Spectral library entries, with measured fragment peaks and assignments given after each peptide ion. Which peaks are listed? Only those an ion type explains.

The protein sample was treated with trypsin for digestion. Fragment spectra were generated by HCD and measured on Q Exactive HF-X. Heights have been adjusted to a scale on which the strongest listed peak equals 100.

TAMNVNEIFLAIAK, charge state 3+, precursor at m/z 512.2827
120.08  91 = Imm-F
129.10  21 = y1-H2O+
145.10  43 = a2+
147.11  25 = y1+
157.13  12 = internal LA-CO
173.09  40 = b2+
185.13  11 = internal LA
200.14  8 = y2-H2O+
214.12  10 = internal NV
218.15  41 = y2+
226.08  9 = internal NE-H2O
233.16  24 = internal IF-CO
244.09  13 = internal NE
246.09  22 = internal MN
261.16  31 = internal IF
331.23  27 = y3+
332.20  50 = internal FLA
402.27  48 = y4+
418.18  21 = b4+
445.28  16 = internal IFLA
515.35  36 = y5+
517.24  19 = b5+
614.26  8 = b6-NH3+
631.29  11 = b6+
662.42  100 = y6+
743.30  10 = b7-NH3+
760.33  20 = b7+
775.50  14 = y7+
Match confidence: 0.99

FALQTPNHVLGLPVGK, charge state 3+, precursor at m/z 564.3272
120.08  100 = Imm-F
129.10  8 = y1-H2O+
147.11  9 = y1+
169.13  9 = internal PV-CO
191.12  27 = a2+
197.13  6 = internal PV
204.13  21 = y2+
219.11  24 = b2+
242.15  6 = internal LQ
400.25  25 = y4+
570.36  7 = y6+
616.36  14 = y12++
671.38  5 = y13-H2O++
671.88  6 = y13-NH3++
683.44  11 = y7+
736.93  7 = y14++
Match confidence: 0.99

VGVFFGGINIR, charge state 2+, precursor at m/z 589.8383
86.10  61 = Imm-L/I
120.08  79 = Imm-F
129.10  21 = a2+
157.10  25 = b2+
175.12  19 = y1+
219.15  17 = internal VF-CO
247.14  10 = internal VF
256.16  40 = b3+
267.15  22 = internal FF-CO
288.20  5 = y2+
295.14  7 = internal FF
304.17  19 = internal GVF
385.22  6 = b4-H2O+
402.24  9 = y3+
572.35  16 = y5+
629.37  100 = y6+
776.44  92 = y7+
923.51  70 = y8+
1022.58  5 = y9+
1079.61  15 = y10+
Match confidence: 0.99